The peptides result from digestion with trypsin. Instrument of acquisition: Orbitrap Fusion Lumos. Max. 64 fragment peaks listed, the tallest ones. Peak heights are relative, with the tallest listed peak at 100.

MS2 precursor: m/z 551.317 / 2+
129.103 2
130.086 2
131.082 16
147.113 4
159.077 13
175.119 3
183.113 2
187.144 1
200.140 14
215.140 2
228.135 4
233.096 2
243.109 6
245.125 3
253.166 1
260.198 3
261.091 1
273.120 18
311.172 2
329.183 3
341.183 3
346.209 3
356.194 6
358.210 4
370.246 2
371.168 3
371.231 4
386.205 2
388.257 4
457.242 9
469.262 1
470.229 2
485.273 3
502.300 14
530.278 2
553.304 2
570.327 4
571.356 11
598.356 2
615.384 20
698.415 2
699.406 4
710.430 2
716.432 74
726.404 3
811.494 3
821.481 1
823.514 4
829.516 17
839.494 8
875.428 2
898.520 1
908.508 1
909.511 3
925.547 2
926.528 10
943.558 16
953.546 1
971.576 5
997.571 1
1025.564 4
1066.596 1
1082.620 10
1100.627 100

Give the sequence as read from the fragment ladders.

Precursor m/z = 551.317, charge = 2+, neutral mass = 1100.619 Da.

y-ion ladder, read starting at the C-terminus, from H2O plus a proton (19.018):
y1 147.113: +128.095 = K
y2 260.198: +113.085 = L/I
y3 388.257: +128.059 = Q
y4 502.300: +114.043 = N
y5 615.384: +113.084 = L/I
y6 716.432: +101.048 = T
y7 829.516: +113.084 = L/I
y8 943.558: +114.042 = N
The whole peptide (MH+) lies 158.07 above the last y ion, matching a gap (could be A + S, or G + T, in either order)

From a start of one proton (1.007), the b ions read from the N-terminal end:
b2 159.077: +158.070 = a gap (could be A + S, or G + T, in either order)
b3 273.120: +114.043 = N
b4 386.205: +113.085 = L/I

Reading, N- to C-terminus: [gap 158.070]NLTLNQLK (unresolved stretches are given as masses). Mass does not tell L from I, so L stands for either.

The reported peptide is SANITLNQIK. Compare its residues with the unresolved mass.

158.070 = SA (calculated 158.069)
Calculated mass 1100.619 Da; observed 1100.619 Da.

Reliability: confident, 99%
Annotation: {"y1": 147.113, "y2": 260.198, "y3": 388.257, "y4": 502.300, "y5": 615.384, "y6": 716.432, "y7": 829.516, "y8": 943.558, "b2": 159.077, "b3": 273.120, "b4": 386.205, "y1-H2O": 129.103, "y1-NH3": 130.086, "y3-H2O": 370.246, "y3-NH3": 371.231, "y4-NH3": 485.273, "y5-NH3": 598.356, "y6-H2O": 698.415, "y6-NH3": 699.406, "y8-H2O": 925.547, "y8-NH3": 926.528, "y9-NH3": 997.571, "b5-NH3": 470.229, "a2": 131.082, "a3": 245.125, "a4": 358.210, "internal IT-CO": 187.144, "internal NI-CO": 200.140, "internal IT": 215.140, "internal NI": 228.135, "internal NQ": 243.109, "internal NIT-H2O": 311.172, "internal NIT": 329.183, "internal LNQ": 356.194, "internal TLNQ": 457.242}